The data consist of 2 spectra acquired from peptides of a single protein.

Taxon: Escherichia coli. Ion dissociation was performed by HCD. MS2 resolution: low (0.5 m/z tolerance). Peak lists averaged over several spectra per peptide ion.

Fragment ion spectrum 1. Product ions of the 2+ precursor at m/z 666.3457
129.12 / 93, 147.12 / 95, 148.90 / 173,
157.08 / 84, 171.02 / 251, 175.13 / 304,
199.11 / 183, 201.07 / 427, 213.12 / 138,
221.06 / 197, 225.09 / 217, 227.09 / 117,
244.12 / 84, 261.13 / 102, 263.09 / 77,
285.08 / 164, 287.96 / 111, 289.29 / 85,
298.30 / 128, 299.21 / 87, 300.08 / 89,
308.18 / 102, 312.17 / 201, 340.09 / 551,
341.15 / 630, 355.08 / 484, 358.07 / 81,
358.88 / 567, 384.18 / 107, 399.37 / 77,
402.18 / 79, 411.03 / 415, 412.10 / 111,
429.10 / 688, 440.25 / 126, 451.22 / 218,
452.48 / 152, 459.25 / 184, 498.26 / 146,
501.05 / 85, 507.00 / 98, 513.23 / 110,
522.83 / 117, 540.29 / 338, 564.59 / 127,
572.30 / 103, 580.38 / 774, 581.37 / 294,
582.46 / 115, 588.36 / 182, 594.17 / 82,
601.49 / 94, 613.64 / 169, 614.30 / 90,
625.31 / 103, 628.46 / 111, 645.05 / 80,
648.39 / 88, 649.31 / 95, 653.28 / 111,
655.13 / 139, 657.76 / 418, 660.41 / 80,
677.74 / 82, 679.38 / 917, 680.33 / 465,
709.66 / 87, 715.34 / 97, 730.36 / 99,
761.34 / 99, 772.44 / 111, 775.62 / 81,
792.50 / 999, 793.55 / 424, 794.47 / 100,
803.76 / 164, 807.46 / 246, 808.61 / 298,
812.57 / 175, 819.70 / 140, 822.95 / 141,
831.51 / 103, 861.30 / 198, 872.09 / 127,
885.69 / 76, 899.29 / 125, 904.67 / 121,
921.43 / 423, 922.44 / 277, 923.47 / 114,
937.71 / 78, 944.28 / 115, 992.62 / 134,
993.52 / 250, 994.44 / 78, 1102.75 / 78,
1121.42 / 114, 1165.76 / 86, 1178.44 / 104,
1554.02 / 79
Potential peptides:
1. E[-18.0106]EVAELVEYLR (near certain)
Annotation: 157.08 is y1-18 | 175.13 is y1 | 213.12 is a2 | 287.96 is y2 | 312.17 is a3 | 340.09 is b3 | 411.03 is b4 | 412.10 is b4 isotope | 451.22 is y3 | 540.29 is b5 | 580.38 is y4 | 581.37 is y4 isotope | 653.28 is b6 | 657.76 is p-18^2 | 679.38 is y5 | 680.33 is y5 isotope | 792.50 is y6 | 793.55 is y6 isotope | 921.43 is y7 | 922.44 is y7 isotope | 992.62 is y8

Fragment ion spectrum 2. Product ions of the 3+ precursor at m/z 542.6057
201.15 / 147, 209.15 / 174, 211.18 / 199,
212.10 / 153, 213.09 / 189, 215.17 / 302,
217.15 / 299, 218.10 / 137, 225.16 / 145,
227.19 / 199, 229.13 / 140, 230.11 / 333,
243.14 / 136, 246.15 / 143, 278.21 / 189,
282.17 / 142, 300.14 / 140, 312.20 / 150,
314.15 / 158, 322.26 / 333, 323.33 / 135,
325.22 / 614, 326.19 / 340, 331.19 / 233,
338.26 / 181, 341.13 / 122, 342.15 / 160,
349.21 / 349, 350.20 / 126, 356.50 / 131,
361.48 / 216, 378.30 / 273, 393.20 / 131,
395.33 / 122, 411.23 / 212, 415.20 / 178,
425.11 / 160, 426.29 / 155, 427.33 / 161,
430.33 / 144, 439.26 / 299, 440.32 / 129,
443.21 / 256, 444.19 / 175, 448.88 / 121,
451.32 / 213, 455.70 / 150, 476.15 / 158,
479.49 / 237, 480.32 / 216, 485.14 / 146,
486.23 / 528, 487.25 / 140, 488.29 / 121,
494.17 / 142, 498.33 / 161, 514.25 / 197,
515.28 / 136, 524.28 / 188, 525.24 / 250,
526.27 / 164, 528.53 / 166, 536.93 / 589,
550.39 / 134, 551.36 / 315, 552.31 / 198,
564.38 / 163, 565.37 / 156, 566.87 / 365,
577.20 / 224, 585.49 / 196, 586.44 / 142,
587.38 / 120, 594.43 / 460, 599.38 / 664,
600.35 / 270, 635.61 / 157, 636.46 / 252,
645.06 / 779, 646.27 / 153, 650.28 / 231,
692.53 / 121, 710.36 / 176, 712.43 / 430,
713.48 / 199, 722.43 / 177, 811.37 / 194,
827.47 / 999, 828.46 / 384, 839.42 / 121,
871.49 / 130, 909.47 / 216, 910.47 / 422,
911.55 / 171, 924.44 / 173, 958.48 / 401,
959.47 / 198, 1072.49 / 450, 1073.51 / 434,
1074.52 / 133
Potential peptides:
1. Q[-17.0265]LLTDNMDILHAMK (near certain)
Annotation: 225.16 is b2 | 278.21 is y2 | 331.19 is y3-18 | 338.26 is b3 | 349.21 is y3 | 439.26 is b4 | 486.23 is y4 | 487.25 is y4 isotope | 514.25 is b9^2 | 594.43 is y10^2 | 599.38 is y5 | 600.35 is y5 isotope | 645.06 is y11^2 | 650.28 is b6-18 | 712.43 is y6 | 713.48 is y6 isotope | 827.47 is y7 | 828.46 is y7 isotope | 958.48 is y8 | 959.47 is y8 isotope | 1072.49 is y9

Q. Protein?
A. ATP-dependent zinc metalloprotease FtsH (ftsH, P0AAI3).

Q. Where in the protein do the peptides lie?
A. EEVAELVEYLR (162-172), QLLTDNMDILHAMK (562-575).

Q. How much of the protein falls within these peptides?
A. 25 of its 644 residues (4%).